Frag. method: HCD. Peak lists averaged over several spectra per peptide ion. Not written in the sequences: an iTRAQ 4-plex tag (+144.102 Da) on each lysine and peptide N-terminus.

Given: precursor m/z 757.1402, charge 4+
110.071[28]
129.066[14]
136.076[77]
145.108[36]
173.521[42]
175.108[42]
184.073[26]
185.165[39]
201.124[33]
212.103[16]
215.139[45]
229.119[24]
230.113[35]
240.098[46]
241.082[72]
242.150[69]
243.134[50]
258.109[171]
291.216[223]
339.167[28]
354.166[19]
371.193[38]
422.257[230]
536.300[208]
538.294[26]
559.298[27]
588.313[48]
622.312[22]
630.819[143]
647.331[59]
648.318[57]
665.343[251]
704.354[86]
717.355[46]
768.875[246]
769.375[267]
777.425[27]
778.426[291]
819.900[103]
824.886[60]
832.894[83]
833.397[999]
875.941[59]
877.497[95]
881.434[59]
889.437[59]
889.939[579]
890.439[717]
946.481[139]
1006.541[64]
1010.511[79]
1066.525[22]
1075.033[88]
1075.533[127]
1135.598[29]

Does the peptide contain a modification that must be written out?
No, none.

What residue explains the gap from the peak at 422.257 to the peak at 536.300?
The peaks are 114.043 apart, matching asparagine (N) with residue mass 114.043.

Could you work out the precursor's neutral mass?
The neutral mass is 3024.532 Da, from (m/z − 1.00728) × 4.

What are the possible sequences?
- SLNESVSRQDFEELIQEVIENMK 99%

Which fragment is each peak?
tag ion 145.108 | int. EV-28 201.124 | int. EL-28 215.139 | int. EV 229.119 | int. QE-28 230.113 | int. QE-18 240.098 | int. IQ 242.150 | int. EL 243.134 | int. QE 258.109 | y1 291.216 | int. IQE 371.193 | y2 422.257 | y3 536.300 | b4 588.313 | b10-17^2 622.312 | b10^2 630.819 | y4-18 647.331 | y4-17 648.318 | y4 665.343 | b11^2 704.354 | b12^2 768.875 | b12^2 isotope 769.375 | y5 778.426 | b13-17^2 824.886 | b13^2 833.397 | y6 877.497 | b14-17^2 881.434 | b14^2 889.939 | b14^2 isotope 890.439 | b15^2 946.481 | y7 1006.541 | b16^2 1010.511 | b17-17^2 1066.525 | b17^2 1075.033 | b17^2 isotope 1075.533

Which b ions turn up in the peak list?
b4, b10, b11, b12, b13, b14, b15, b16 and b17.

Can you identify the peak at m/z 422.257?
The ion y2 accounts for m/z 422.257: the last 2 residues (MK), charge 1+.